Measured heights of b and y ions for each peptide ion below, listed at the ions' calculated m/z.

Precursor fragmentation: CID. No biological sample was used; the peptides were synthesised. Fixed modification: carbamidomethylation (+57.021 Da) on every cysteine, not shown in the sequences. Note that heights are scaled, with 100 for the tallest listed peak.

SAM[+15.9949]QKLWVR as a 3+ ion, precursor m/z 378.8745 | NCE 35
159.076 18 (b2),
175.119 2 (y1),
230.637 3 (y3(2+)),
274.187 12 (y2),
281.636 2 (b5(2+)),
287.179 6 (y4(2+)),
306.112 4 (b3),
338.178 7 (b6(2+)),
351.227 10 (y5(2+)),
415.256 14 (y6(2+)),
431.218 5 (b7(2+)),
434.170 2 (b4),
460.267 41 (y3),
480.752 2 (b8(2+)),
488.773 100 (y7(2+)),
524.292 20 (y8(2+)),
562.265 5 (b5),
573.351 5 (y4),
675.349 2 (b6),
701.446 1 (y5),
861.429 1 (b7)

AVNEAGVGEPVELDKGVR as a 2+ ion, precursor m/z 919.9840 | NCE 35
274.187 1 (y2),
285.156 1 (b3),
331.209 6 (y3),
414.198 4 (b4),
459.304 28 (y4),
485.235 1 (b5),
506.793 3 (y9(2+)),
542.257 6 (b6),
571.314 1 (y10(2+)),
574.331 6 (y5),
599.825 3 (y11(2+)),
641.325 10 (b7),
649.359 3 (y12(2+)),
677.870 6 (y13(2+)),
687.415 14 (y6),
698.347 3 (b8),
713.388 35 (y14(2+)),
754.883 1 (b15(2+)),
777.910 3 (y15(2+)),
783.394 2 (b16(2+)),
816.457 13 (y7),
827.389 17 (b9),
832.928 6 (b17(2+)),
834.931 17 (y16(2+)),
884.465 14 (y17(2+)),
915.526 1 (y8),
924.442 1 (b10),
1012.579 100 (y9),
1023.511 4 (b11),
1141.621 13 (y10),
1152.553 3 (b12),
1198.643 98 (y11),
1265.637 2 (b13),
1297.711 15 (y12),
1354.733 34 (y13),
1380.664 6 (b14),
1425.770 16 (y14),
1508.759 2 (b15),
1565.781 1 (b16),
1664.849 10 (b17)

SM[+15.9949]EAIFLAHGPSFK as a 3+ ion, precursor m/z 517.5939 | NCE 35
147.113 1 (y1),
191.110 1 (y3(2+)),
235.075 50 (b2),
268.147 1 (y5(2+)),
294.181 3 (y2),
336.677 28 (y6(2+)),
364.117 19 (b3),
372.195 14 (y7(2+)),
381.213 2 (y3),
428.737 21 (y8(2+)),
435.154 17 (b4),
478.266 21 (y4),
502.272 53 (y9(2+)),
508.747 22 (b9(2+)),
535.287 39 (y5),
537.258 5 (b10(2+)),
548.238 9 (b5),
558.814 62 (y10(2+)),
585.784 2 (b11(2+)),
594.332 100 (y11(2+)),
629.300 2 (b12(2+)),
672.346 34 (y6),
695.307 11 (b6),
702.834 3 (b13(2+)),
732.371 22 (y13(2+)),
743.383 22 (y7),
808.391 6 (b7),
856.468 11 (y8),
879.428 4 (b8),
1003.536 8 (y9),
1016.487 1 (b9),
1073.508 1 (b10),
1116.620 1 (y10),
1170.561 2 (b11),
1187.657 1 (y11),
1257.593 1 (b12)

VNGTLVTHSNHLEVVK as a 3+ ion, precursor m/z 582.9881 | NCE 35
173.128 1 (y3(2+)),
214.119 5 (b2),
246.181 1 (y2),
271.140 1 (b3),
345.250 1 (y3),
362.721 1 (y6(2+)),
372.188 1 (b4),
419.743 1 (y7(2+)),
455.243 1 (b9(2+)),
463.259 2 (y8(2+)),
474.292 1 (y4),
485.272 1 (b5),
512.265 3 (b10(2+)),
531.788 5 (y9(2+)),
582.312 1 (y10(2+)),
587.376 1 (y5),
631.846 27 (y11(2+)),
637.336 1 (b12(2+)),
685.388 1 (b7),
688.388 44 (y12(2+)),
724.435 1 (y6),
738.912 14 (y13(2+)),
751.392 2 (b14(2+)),
767.423 100 (y14(2+)),
800.926 5 (b15(2+)),
822.447 1 (b8),
824.444 38 (y15(2+)),
838.478 1 (y7),
909.479 1 (b9),
925.510 2 (y8),
1023.522 1 (b10),
1062.569 1 (y9),
1163.617 1 (y10),
1262.685 1 (y11)

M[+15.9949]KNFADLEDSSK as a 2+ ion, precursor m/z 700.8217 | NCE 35
234.145 4 (y2),
276.138 22 (b2),
321.177 23 (y3),
362.160 1 (b6(2+)),
390.181 13 (b3),
397.182 1 (y7(2+)),
432.701 1 (y8(2+)),
436.204 19 (y4),
483.223 1 (b8(2+)),
506.235 1 (y9(2+)),
537.249 12 (b4),
540.737 2 (b9(2+)),
563.257 1 (y10(2+)),
565.246 18 (y5),
584.253 2 (b10(2+)),
608.286 13 (b5),
627.304 15 (y11(2+)),
627.769 15 (b11(2+)),
678.330 68 (y6),
723.313 28 (b6),
793.357 42 (y7),
836.397 7 (b7),
864.395 58 (y8),
965.440 13 (b8),
1011.463 69 (y9),
1080.467 24 (b9),
1125.506 100 (y10),
1167.499 6 (b10),
1253.601 4 (y11),
1254.531 6 (b11)

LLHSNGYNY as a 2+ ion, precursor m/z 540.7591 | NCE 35
182.081 30 (y1),
226.137 1 (b4(2+)),
227.175 1 (b2),
283.158 1 (b5(2+)),
296.124 39 (y2),
364.234 8 (b3),
393.201 2 (b7(2+)),
427.675 17 (y7(2+)),
450.222 100 (b8(2+)),
451.266 7 (b4),
459.187 7 (y3),
484.217 1 (y8(2+)),
516.209 3 (y4),
565.309 7 (b5),
622.331 8 (b6),
630.252 2 (y5),
717.284 4 (y6),
785.394 81 (b7),
854.343 4 (y7),
899.437 87 (b8),
967.427 1 (y8)

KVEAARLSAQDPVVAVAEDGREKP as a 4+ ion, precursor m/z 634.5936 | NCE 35
179.110 1 (b3(2+)),
187.108 1 (y3(2+)),
196.115 1 (y5(3+)),
219.134 1 (b6(3+)),
228.171 2 (b2),
234.457 1 (y6(3+)),
244.166 2 (y2),
250.147 1 (b5(2+)),
256.829 1 (b7(3+)),
265.158 1 (y4(2+)),
277.472 1 (y7(3+)),
293.669 7 (y5(2+)),
301.151 1 (y8(3+)),
309.519 1 (b9(3+)),
328.198 1 (b6(2+)),
334.173 1 (y9(3+)),
351.182 2 (y6(2+)),
352.205 1 (b10(3+)),
357.213 2 (b3),
373.208 1 (y3),
390.547 1 (b11(3+)),
422.898 3 (b12(3+)),
428.250 2 (b4),
428.256 2 (b8(2+)),
451.222 5 (y8(2+)),
455.921 5 (b13(3+)),
456.249 5 (y13(3+)),
463.775 3 (b9(2+)),
488.944 6 (b14(3+)),
499.287 2 (b5),
500.757 4 (y9(2+)),
512.623 11 (b15(3+)),
527.804 8 (b10(2+)),
529.309 2 (y4),
536.275 7 (y10(2+)),
537.278 7 (y15(3+)),
545.646 7 (b16(3+)),
569.325 13 (b17(3+)),
585.317 31 (b11(2+)),
585.809 31 (y11(2+)),
586.331 30 (y5),
612.339 9 (b18(3+)),
635.344 1 (y12(2+)),
655.389 3 (b6),
669.688 9 (b20(3+)),
679.696 4 (y19(3+)),
683.378 62 (b13(2+)),
683.870 62 (y13(2+)),
701.358 8 (y6),
703.375 4 (y20(3+)),
727.054 19 (y21(3+)),
732.912 26 (b14(2+)),
741.383 6 (y14(2+)),
764.736 4 (b22(3+)),
768.431 63 (b15(2+)),
768.473 63 (b7),
770.068 100 (y22(3+)),
803.091 41 (y23(3+)),
805.413 3 (y15(2+)),
817.965 25 (b16(2+)),
830.400 16 (y7),
840.931 5 (y16(2+)),
853.483 11 (b17(2+)),
855.505 2 (b8),
884.447 5 (y17(2+)),
901.437 20 (y8),
918.005 2 (b18(2+)),
926.542 4 (b9),
940.989 3 (y18(2+)),
975.518 10 (b19(2+)),
1000.506 5 (y9),
1004.029 1 (b20(2+)),
1019.040 1 (y19(2+)),
1054.558 2 (y20(2+)),
1054.600 2 (b10),
1071.543 5 (y10),
1154.598 1 (y22(2+)),
1169.627 5 (b11),
1170.611 3 (y11),
1269.680 1 (y12),
1365.749 1 (b13),
1366.733 1 (y13),
1464.817 1 (b14),
1535.854 1 (b15)

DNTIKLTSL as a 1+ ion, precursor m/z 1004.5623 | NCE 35
320.182 1 (y3),
331.125 14 (b3),
433.266 1 (y4),
444.209 32 (b4),
561.361 47 (y5),
572.304 10 (b5),
674.445 10 (y6),
685.388 100 (b6),
775.492 9 (y7),
786.436 81 (b7),
873.468 59 (b8),
889.535 45 (y8)

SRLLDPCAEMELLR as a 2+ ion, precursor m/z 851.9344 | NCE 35
244.140 1 (b2),
288.203 1 (y2),
357.224 1 (b3),
401.287 2 (y3),
431.229 1 (y7(2+)),
457.232 1 (b8(2+)),
470.309 2 (b4),
511.244 1 (y8(2+)),
521.753 1 (b9(2+)),
530.330 1 (y4),
559.770 1 (y9(2+)),
585.336 89 (b5),
587.273 4 (b10(2+)),
617.284 1 (y10(2+)),
651.794 1 (b11(2+)),
661.370 4 (y5),
682.388 1 (b6),
708.336 1 (b12(2+)),
730.368 1 (y12(2+)),
764.879 1 (b13(2+)),
790.413 1 (y6),
808.418 1 (y13(2+)),
842.419 1 (b7),
861.450 1 (y7),
913.456 1 (b8),
1021.481 1 (y8),
1042.499 2 (b9),
1118.533 100 (y9),
1173.539 1 (b10),
1233.560 2 (y10),
1302.582 2 (b11),
1346.644 1 (y11),
1415.666 1 (b12),
1459.728 1 (y12),
1528.750 2 (b13)

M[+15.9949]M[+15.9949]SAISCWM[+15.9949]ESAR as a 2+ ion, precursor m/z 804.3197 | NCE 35
246.156 1 (y2),
295.078 9 (b2),
333.188 5 (y3),
382.110 3 (b3),
398.176 1 (y6(2+)),
453.147 14 (b4),
462.231 7 (y4),
478.192 1 (y7(2+)),
521.708 1 (y8(2+)),
566.231 21 (b5),
578.250 1 (y9(2+)),
609.266 10 (y5),
613.768 1 (y10(2+)),
653.263 3 (b6),
657.284 1 (y11(2+)),
730.802 1 (y12(2+)),
795.345 26 (y6),
813.294 1 (b7),
955.376 20 (y7),
999.373 2 (b8),
1042.408 100 (y8),
1146.409 3 (b9),
1155.492 28 (y9),
1226.529 11 (y10),
1275.451 3 (b10),
1313.561 16 (y11),
1362.483 1 (b11),
1433.520 2 (b12),
1460.597 1 (y12)

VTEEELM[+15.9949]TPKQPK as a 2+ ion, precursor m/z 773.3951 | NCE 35
244.166 16 (y2),
330.166 3 (b3),
372.224 13 (y3),
423.231 5 (y7(2+)),
459.209 4 (b4),
500.319 12 (y4),
544.294 12 (y9(2+)),
588.251 10 (b5),
597.372 54 (y5),
608.816 20 (y10(2+)),
651.816 9 (b11(2+)),
673.337 26 (y11(2+)),
698.420 100 (y6),
700.342 11 (b12(2+)),
701.335 12 (b6),
723.861 25 (y12(2+)),
845.455 23 (y7),
848.371 5 (b7),
949.418 11 (b8),
958.539 25 (y8),
1087.582 14 (y9),
1174.566 10 (b10),
1216.624 7 (y10),
1302.625 46 (b11),
1345.667 6 (y11),
1399.677 3 (b12),
1446.714 1 (y12)

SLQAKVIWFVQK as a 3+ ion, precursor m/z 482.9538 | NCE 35
147.113 2 (y1),
187.624 2 (y3(2+)),
201.123 82 (b2),
261.158 8 (y4(2+)),
264.661 1 (b5(2+)),
275.171 3 (y2),
314.195 6 (b6(2+)),
329.182 12 (b3),
354.197 41 (y5(2+)),
370.737 38 (b7(2+)),
374.240 23 (y3),
400.219 8 (b4),
410.739 39 (y6(2+)),
460.274 5 (y7(2+)),
463.777 18 (b8(2+)),
521.308 60 (y4),
528.314 14 (b5),
537.311 9 (b9(2+)),
559.840 92 (y9(2+)),
586.845 8 (b10(2+)),
627.382 52 (b6),
650.874 13 (b11(2+)),
680.411 9 (y11(2+)),
707.388 100 (y5),
740.466 36 (b7),
820.472 8 (y6),
919.540 3 (y7),
926.546 7 (b8),
1047.635 1 (y8),
1073.614 2 (b9),
1118.672 1 (y9),
1172.683 1 (b10)

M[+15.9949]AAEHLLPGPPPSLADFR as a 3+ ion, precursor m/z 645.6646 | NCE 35
219.080 1 (b2),
219.111 1 (y3(2+)),
254.629 1 (y4(2+)),
290.117 1 (b3),
311.171 1 (y5(2+)),
322.187 5 (y2),
335.155 1 (b6(2+)),
354.687 1 (y6(2+)),
391.697 2 (b7(2+)),
403.214 1 (y7(2+)),
419.159 1 (b4),
437.214 1 (y3),
440.223 1 (b8(2+)),
451.740 3 (y8(2+)),
468.734 6 (b9(2+)),
500.267 21 (y9(2+)),
508.251 1 (y4),
517.260 12 (b10(2+)),
528.777 1 (y10(2+)),
556.218 3 (b5),
565.787 6 (b11(2+)),
577.304 100 (y11(2+)),
614.313 4 (b12(2+)),
621.336 2 (y5),
633.846 4 (y12(2+)),
657.829 1 (b13(2+)),
669.302 2 (b6),
690.388 1 (y13(2+)),
708.367 1 (y6),
714.371 1 (b14(2+)),
749.890 2 (b15(2+)),
758.917 1 (y14(2+)),
782.387 45 (b7),
805.420 7 (y7),
807.403 4 (b16(2+)),
823.438 2 (y15(2+)),
858.957 1 (y16(2+)),
880.937 1 (b17(2+)),
894.476 1 (y17(2+)),
902.473 12 (y8),
936.461 11 (b9),
999.526 2 (y9),
1033.514 1 (b10),
1056.547 2 (y10),
1130.566 1 (b11),
1153.600 2 (y11)

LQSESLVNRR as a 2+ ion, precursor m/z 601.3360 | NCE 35
175.119 9 (y1),
242.150 24 (b2),
329.182 9 (b3),
329.211 9 (y5(2+)),
331.220 3 (y2),
372.727 100 (y6(2+)),
437.249 6 (y7(2+)),
445.263 6 (y3),
458.225 3 (b4),
480.765 27 (y8(2+)),
514.280 2 (b9(2+)),
544.794 23 (y9(2+)),
545.257 8 (b5),
657.415 4 (y5),
658.341 3 (b6),
744.448 17 (y6),
757.409 2 (b7),
871.452 1 (b8),
873.490 5 (y7),
960.522 14 (y8),
1027.553 28 (b9),
1088.581 1 (y9)